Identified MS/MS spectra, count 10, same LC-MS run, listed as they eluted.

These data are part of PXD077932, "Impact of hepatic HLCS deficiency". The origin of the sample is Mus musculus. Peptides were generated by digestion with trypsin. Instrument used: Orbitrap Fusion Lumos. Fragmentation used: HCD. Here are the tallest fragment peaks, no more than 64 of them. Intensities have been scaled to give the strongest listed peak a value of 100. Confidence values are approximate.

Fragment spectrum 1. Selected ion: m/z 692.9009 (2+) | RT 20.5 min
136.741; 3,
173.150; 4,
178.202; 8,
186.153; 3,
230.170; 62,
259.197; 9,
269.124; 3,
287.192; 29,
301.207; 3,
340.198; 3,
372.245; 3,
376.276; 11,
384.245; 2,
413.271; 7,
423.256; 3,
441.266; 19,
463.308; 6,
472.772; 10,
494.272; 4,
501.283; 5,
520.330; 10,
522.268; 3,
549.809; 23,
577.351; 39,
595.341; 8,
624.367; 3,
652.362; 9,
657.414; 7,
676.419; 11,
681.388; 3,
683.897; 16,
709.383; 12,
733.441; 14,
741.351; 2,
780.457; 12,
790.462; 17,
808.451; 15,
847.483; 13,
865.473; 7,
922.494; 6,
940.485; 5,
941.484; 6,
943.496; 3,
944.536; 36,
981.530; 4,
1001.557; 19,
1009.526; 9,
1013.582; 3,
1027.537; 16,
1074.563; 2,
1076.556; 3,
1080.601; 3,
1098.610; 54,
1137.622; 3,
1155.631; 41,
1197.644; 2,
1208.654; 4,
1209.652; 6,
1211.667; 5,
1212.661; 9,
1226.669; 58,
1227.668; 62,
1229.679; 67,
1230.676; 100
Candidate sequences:
* (+229.16)-GPGPGGGVGGSK(+229.16) - confident
Theoretical neutral mass: 1383.7876 Da
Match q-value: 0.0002
Fragment matches: 376.276: y1, 463.308: y2, 520.330: y3, 577.351: y4, 676.419: y5, 733.441: y6, 790.462: y7, 847.483: y8, 944.536: y9, 472.772: y9++, 1001.557: y10, 501.283: y10++, 1098.610: y11, 549.809: y11++, 287.192: b1, 384.245: b2, 441.266: b3, 595.341: b5, 652.362: b6, 709.383: b7, 808.451: b8, 865.473: b9, 922.494: b10, 1009.526: b11, 1080.601: y11-H2O, 423.256: b3-H2O, 259.197: a1, 413.271: a3, 624.367: a6, 681.388: a7, 780.457: a8, 981.530: a11, 683.897: precursor-H2O++, 269.124: internal GPGG, 230.170: cleaved tag

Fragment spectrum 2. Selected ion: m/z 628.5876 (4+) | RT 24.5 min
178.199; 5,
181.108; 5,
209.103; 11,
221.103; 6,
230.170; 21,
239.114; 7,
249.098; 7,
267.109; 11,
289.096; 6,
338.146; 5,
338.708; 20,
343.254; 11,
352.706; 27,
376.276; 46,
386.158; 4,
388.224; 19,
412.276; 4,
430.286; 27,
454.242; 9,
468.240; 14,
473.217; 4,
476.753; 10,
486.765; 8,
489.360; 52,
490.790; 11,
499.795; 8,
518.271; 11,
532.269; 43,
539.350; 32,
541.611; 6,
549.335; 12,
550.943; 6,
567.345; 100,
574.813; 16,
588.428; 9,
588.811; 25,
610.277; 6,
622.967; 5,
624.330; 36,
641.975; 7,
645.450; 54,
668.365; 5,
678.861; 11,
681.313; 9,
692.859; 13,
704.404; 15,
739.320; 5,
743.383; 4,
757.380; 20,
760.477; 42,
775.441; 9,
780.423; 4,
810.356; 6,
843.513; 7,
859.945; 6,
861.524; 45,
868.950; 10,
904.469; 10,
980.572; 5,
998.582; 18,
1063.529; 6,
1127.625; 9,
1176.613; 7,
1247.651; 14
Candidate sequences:
* (+229.16)-LSHHAC(+57.02)QIAHEHTDGVIK(+229.16) - confident
Theoretical neutral mass: 2510.3218 Da
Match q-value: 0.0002
Fragment matches: 376.276: y1, 489.360: y2, 588.428: y3, 645.450: y4, 760.477: y5, 861.524: y6, 998.582: y7, 499.795: y7++, 1127.625: y8, 668.365: y10++, 868.950: y13++, 904.469: y14++, 343.254: b1, 430.286: b2, 567.345: b3, 704.404: b4, 352.706: b4++, 775.441: b5, 388.224: b5++, 468.240: b6++, 1063.529: b7, 532.269: b7++, 1176.613: b8, 588.811: b8++, 1247.651: b9, 624.330: b9++, 692.859: b10++, 757.380: b11++, 550.943: b12+++, 622.967: b14+++, 641.975: b15+++, 843.513: y6-H2O, 980.572: y7-H2O, 490.790: y7-H2O++, 780.423: y12-NH3++, 859.945: y13-H2O++, 412.276: b2-H2O, 549.335: b3-H2O, 539.350: a3, 181.108: internal HA-CO, 209.103: internal HA, 221.103: internal HT-H2O, 239.114: internal HT, 249.098: internal HE-H2O, 267.109: internal HE, 289.096: internal C(+57.02)Q, 338.146: internal AHE, 473.217: internal AC(+57.02)QI, 230.170: cleaved tag

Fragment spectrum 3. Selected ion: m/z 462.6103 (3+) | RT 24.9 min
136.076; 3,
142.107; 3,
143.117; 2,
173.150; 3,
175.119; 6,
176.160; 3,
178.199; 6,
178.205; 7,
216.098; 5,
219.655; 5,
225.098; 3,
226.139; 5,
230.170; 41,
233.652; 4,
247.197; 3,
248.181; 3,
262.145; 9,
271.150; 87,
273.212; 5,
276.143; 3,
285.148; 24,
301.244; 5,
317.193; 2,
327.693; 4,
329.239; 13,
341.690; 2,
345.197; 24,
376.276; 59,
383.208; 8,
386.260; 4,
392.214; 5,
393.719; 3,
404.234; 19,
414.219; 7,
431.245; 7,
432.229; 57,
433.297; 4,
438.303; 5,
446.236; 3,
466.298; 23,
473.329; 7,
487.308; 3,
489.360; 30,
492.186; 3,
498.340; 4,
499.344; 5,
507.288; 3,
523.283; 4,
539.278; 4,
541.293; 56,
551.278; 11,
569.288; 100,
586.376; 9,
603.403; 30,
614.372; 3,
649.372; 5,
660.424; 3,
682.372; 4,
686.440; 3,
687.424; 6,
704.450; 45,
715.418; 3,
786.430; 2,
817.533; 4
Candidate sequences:
* (+229.16)-DSHITNLK(+229.16) - confident
Theoretical neutral mass: 1384.8080 Da
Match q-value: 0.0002
Fragment matches: 376.276: y1, 489.360: y2, 603.403: y3, 704.450: y4, 817.533: y5, 345.197: b1, 432.229: b2, 569.288: b3, 285.148: b3++, 682.372: b4, 341.690: b4++, 392.214: b5++, 586.376: y3-NH3, 686.440: y4-H2O, 687.424: y4-NH3, 414.219: b2-H2O, 551.278: b3-H2O, 276.143: b3-H2O++, 383.208: b5-H2O++, 404.234: a2, 541.293: a3, 216.098: internal TN, 225.098: internal SH, 230.170: cleaved tag

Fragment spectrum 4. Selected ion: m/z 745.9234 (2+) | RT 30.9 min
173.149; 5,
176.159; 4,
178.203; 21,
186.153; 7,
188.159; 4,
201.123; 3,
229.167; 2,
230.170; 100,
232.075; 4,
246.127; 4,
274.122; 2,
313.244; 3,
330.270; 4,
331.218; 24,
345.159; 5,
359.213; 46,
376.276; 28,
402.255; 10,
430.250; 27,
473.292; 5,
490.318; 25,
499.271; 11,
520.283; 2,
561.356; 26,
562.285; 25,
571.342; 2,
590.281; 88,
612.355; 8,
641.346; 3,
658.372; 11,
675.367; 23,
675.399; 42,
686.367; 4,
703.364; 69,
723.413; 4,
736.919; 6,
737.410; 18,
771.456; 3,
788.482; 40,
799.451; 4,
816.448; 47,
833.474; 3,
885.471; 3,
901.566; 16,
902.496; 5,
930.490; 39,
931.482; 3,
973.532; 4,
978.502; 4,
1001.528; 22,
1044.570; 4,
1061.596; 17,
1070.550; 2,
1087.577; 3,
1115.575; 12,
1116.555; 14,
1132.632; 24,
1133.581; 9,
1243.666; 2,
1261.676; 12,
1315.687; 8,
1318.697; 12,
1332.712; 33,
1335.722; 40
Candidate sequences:
* (+229.16)-EAC(+57.02)IINANK(+229.16) - confident
Theoretical neutral mass: 1489.8328 Da
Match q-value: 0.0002
Fragment matches: 376.276: y1, 490.318: y2, 561.356: y3, 675.399: y4, 788.482: y5, 901.566: y6, 1061.596: y7, 1132.632: y8, 359.213: b1, 430.250: b2, 590.281: b3, 703.364: b4, 816.448: b5, 930.490: b6, 1001.528: b7, 1115.575: b8, 473.292: y2-NH3, 658.372: y4-NH3, 771.456: y5-NH3, 1044.570: y7-NH3, 331.218: a1, 402.255: a2, 562.285: a3, 675.367: a4, 902.496: a6, 973.532: a7, 1087.577: a8, 736.919: precursor-H2O++, 737.410: precursor-NH3++, 232.075: internal AC(+57.02), 246.127: internal C(+57.02)I-CO, 274.122: internal C(+57.02)I, 345.159: internal AC(+57.02)I, 230.170: cleaved tag

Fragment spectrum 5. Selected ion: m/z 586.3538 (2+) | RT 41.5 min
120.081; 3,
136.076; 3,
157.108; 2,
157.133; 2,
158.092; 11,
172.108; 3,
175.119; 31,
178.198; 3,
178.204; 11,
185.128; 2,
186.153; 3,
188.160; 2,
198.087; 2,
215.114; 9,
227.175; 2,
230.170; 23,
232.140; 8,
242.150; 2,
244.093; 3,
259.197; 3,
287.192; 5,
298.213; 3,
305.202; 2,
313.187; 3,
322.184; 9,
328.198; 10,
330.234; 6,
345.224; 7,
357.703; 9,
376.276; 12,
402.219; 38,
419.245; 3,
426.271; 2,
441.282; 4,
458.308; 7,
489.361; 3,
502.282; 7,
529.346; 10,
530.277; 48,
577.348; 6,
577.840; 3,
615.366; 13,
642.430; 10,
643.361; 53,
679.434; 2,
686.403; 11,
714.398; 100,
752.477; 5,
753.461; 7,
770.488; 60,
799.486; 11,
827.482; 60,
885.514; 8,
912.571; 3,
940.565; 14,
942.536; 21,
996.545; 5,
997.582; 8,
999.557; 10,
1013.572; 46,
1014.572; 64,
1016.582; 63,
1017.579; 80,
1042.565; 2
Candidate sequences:
* (+229.16)-GDQLALLGR - confident
Theoretical neutral mass: 1170.6924 Da
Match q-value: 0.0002
Fragment matches: 175.119: y1, 232.140: y2, 345.224: y3, 458.308: y4, 529.346: y5, 642.430: y6, 770.488: y7, 885.514: y8, 287.192: b1, 402.219: b2, 530.277: b3, 643.361: b4, 714.398: b5, 827.482: b6, 940.565: b7, 997.582: b8, 157.108: y1-H2O, 158.092: y1-NH3, 215.114: y2-NH3, 328.198: y3-NH3, 441.282: y4-NH3, 753.461: y7-NH3, 259.197: a1, 502.282: a3, 615.366: a4, 686.403: a5, 799.486: a6, 912.571: a7, 577.348: precursor-H2O++, 577.840: precursor-NH3++, 157.133: internal LA-CO, 185.128: internal LA, 227.175: internal LL, 242.150: internal QL, 244.093: internal DQ, 298.213: internal LAL, 313.187: internal QLA, 426.271: internal QLAL, 230.170: cleaved tag

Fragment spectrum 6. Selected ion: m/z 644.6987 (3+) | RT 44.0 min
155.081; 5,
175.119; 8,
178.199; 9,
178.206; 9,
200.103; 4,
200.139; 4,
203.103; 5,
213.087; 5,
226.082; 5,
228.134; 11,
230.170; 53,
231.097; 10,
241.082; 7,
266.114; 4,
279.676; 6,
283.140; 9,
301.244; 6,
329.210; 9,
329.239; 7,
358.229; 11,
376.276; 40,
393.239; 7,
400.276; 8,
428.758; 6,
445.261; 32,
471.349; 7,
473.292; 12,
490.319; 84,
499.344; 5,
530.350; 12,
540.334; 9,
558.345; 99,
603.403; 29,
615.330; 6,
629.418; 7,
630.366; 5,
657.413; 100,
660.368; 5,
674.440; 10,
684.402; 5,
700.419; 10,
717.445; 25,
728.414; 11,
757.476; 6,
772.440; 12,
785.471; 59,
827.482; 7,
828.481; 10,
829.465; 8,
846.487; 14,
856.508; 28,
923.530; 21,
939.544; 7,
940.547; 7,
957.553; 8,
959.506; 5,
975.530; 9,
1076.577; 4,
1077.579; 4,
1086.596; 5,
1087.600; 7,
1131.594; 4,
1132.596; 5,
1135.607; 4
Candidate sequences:
* (+229.16)-QSLVQATEENLNK(+229.16) - confident
Theoretical neutral mass: 1931.0730 Da
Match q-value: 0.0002
Fragment matches: 376.276: y1, 490.319: y2, 603.403: y3, 717.445: y4, 846.487: y5, 975.530: y6, 1076.577: y7, 358.229: b1, 445.261: b2, 558.345: b3, 657.413: b4, 785.471: b5, 856.508: b6, 957.553: b7, 1086.596: b8, 473.292: y2-NH3, 700.419: y4-NH3, 828.481: y5-H2O, 829.465: y5-NH3, 540.334: b3-H2O, 939.544: b7-H2O, 530.350: a3, 629.418: a4, 757.476: a5, 200.103: internal QA, 200.139: internal VQ-CO, 203.103: internal TE-CO, 213.087: internal TE-H2O, 228.134: internal VQ, 231.097: internal TE, 230.170: cleaved tag, 940.547: b7-H2O isotope, 1077.579: y7 isotope

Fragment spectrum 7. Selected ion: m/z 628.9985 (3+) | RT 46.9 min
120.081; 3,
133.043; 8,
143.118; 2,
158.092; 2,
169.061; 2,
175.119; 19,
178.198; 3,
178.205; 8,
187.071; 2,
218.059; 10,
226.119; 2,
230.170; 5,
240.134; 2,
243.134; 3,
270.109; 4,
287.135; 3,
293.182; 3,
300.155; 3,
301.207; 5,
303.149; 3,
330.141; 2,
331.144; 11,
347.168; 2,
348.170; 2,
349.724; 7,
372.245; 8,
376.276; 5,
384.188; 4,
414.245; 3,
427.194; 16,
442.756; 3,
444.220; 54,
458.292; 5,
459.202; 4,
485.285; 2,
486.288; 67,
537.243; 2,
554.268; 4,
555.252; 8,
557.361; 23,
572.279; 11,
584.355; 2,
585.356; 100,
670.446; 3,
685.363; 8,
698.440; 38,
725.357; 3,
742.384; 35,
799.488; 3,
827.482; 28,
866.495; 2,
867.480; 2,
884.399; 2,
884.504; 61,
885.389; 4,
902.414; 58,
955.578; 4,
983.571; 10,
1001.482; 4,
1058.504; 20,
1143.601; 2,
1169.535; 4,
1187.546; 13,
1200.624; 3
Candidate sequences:
* (+229.16)-AANVLEGVC(+57.02)GLQPGDR - confident
Theoretical neutral mass: 1883.9726 Da
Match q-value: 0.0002
Fragment matches: 175.119: y1, 347.168: y3, 444.220: y4, 572.279: y5, 685.363: y6, 742.384: y7, 902.414: y8, 1001.482: y9, 1058.504: y10, 1187.546: y11, 301.207: b1, 372.245: b2, 486.288: b3, 585.356: b4, 698.440: b5, 827.482: b6, 884.504: b7, 983.571: b8, 1143.601: b9, 1200.624: b10, 158.092: y1-NH3, 330.141: y3-NH3, 427.194: y4-NH3, 554.268: y5-H2O, 555.252: y5-NH3, 725.357: y7-NH3, 884.399: y8-H2O, 885.389: y8-NH3, 1169.535: y11-H2O, 866.495: b7-H2O, 867.480: b7-NH3, 458.292: a3, 557.361: a4, 670.446: a5, 799.488: a6, 955.578: a8, 169.061: internal EG-H2O, 187.071: internal EG, 218.059: internal C(+57.02)G, 226.119: internal QP, 243.134: internal LE, 270.109: internal PGD, 300.155: internal LEG, 331.144: internal C(+57.02)GL, 459.202: internal C(+57.02)GLQ, 133.043: immonium C(cam), 230.170: cleaved tag

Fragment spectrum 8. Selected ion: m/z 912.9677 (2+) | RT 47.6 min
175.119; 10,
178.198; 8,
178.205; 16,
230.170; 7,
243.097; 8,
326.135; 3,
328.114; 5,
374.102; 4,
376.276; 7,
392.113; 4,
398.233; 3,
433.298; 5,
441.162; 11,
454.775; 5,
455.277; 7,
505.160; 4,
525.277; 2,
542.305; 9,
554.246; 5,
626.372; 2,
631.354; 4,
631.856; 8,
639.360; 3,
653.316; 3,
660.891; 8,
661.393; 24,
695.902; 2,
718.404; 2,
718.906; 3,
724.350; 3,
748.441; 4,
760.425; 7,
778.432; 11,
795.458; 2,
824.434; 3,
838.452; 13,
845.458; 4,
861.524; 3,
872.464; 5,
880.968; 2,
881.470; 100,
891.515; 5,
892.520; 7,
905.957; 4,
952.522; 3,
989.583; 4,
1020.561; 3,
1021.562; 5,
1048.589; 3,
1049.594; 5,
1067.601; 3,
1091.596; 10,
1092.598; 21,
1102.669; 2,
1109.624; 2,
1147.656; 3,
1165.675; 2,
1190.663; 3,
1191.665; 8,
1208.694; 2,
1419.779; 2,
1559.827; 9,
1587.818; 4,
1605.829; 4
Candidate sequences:
* (+42.01)-AEM(+15.99)DLVAELPRPAGAAR - fairly confident
Theoretical neutral mass: 1823.9200 Da
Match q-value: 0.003
Fragment matches: 175.119: y1, 542.305: y6, 795.458: y8, 398.233: y8++, 454.775: y9++, 660.891: y13++, 718.404: y14++, 243.097: b2, 505.160: b4, 525.277: y6-NH3, 778.432: y8-NH3, 891.515: y9-NH3, 1020.561: y10-NH3, 1091.596: y11-NH3, 1190.663: y12-NH3, 326.135: b3-CH4SO, 441.162: b4-CH4SO, 554.246: b5-CH4SO, 653.316: b6-CH4SO, 724.350: b7-CH4SO, 880.968: precursor-CH4SO++, 718.906: y14++ isotope

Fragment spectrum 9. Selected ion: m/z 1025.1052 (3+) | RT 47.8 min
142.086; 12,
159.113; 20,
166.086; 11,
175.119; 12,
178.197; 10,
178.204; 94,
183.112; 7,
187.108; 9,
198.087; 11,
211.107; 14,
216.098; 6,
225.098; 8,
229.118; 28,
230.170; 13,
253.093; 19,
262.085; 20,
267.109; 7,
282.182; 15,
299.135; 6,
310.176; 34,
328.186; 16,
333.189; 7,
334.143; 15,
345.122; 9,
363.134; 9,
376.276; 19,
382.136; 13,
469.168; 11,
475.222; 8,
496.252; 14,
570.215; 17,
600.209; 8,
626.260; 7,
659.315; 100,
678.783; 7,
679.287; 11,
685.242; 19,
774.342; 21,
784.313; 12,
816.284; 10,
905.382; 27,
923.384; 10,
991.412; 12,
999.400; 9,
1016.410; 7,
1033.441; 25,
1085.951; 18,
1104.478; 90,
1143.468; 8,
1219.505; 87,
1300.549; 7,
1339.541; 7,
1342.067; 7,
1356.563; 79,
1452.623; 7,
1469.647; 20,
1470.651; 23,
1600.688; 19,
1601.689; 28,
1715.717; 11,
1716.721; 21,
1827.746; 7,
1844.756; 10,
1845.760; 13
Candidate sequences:
* (+42.01)-VSVM(+15.99)NTVDTSHEDMIHDAQMDYYGTR - confident
Theoretical neutral mass: 3072.2899 Da
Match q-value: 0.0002
Fragment matches: 175.119: y1, 333.189: y3, 496.252: y4, 659.315: y5, 774.342: y6, 905.382: y7, 1033.441: y8, 1104.478: y9, 1219.505: y10, 1356.563: y11, 678.783: y11++, 1469.647: y12, 1600.688: y13, 1715.717: y14, 1844.756: y15, 991.412: y16++, 142.086: b1, 229.118: b2, 328.186: b3, 475.222: b4, 1016.410: y8-NH3, 1339.541: y11-NH3, 1452.623: y12-NH3, 1827.746: y15-NH3, 211.107: b2-H2O, 310.176: b3-H2O, 159.113: internal SV-CO, 187.108: internal SV, 198.087: internal NT-H2O, 216.098: internal NT, 225.098: internal SH, 253.093: internal HD, 262.085: internal M(+15.99)N, 267.109: internal HE, 334.143: internal SVM(+15.99), 345.122: internal M(+15.99)NT-H2O, 363.134: internal M(+15.99)NT, 382.136: internal HED, 469.168: internal SHED, 679.287: y11++ isotope, 1470.651: y12 isotope, 1601.689: y13 isotope, 1716.721: y14 isotope, 1845.760: y15 isotope

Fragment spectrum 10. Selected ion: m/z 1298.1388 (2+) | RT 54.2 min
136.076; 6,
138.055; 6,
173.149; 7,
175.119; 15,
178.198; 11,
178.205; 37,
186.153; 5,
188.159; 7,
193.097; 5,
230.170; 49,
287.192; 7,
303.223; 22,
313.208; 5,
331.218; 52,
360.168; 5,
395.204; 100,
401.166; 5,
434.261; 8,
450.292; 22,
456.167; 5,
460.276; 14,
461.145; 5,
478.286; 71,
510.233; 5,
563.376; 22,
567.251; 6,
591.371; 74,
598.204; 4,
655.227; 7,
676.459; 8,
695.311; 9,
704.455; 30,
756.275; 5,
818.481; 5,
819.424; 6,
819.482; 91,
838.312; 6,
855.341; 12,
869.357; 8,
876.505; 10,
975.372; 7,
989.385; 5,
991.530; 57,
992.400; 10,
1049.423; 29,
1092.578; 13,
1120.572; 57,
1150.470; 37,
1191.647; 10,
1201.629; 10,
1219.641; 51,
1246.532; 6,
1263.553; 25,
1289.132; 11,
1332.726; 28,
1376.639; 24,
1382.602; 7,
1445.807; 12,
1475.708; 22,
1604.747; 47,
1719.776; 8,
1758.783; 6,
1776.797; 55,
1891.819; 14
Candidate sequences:
* (+229.16)-TFLLDGDEVIITGHC(+57.02)QGDGYR - confident
Theoretical neutral mass: 2594.2638 Da
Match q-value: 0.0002
Fragment matches: 175.119: y1, 395.204: y3, 510.233: y4, 567.251: y5, 695.311: y6, 855.341: y7, 992.400: y8, 1049.423: y9, 1150.470: y10, 1263.553: y11, 1376.639: y12, 1475.708: y13, 1604.747: y14, 1719.776: y15, 1776.797: y16, 1891.819: y17, 331.218: b1, 478.286: b2, 591.371: b3, 704.455: b4, 819.482: b5, 876.505: b6, 991.530: b7, 1120.572: b8, 1219.641: b9, 1332.726: b10, 1445.807: b11, 838.312: y7-NH3, 975.372: y8-NH3, 1246.532: y11-NH3, 1758.783: y16-H2O, 460.276: b2-H2O, 1201.629: b9-H2O, 303.223: a1, 450.292: a2, 563.376: a3, 676.459: a4, 1092.578: a8, 1191.647: a9, 1289.132: precursor-H2O++, 401.166: internal LDGD, 456.167: internal TGHC(+57.02), 461.145: internal C(+57.02)QGD, 136.076: immonium Y, 230.170: cleaved tag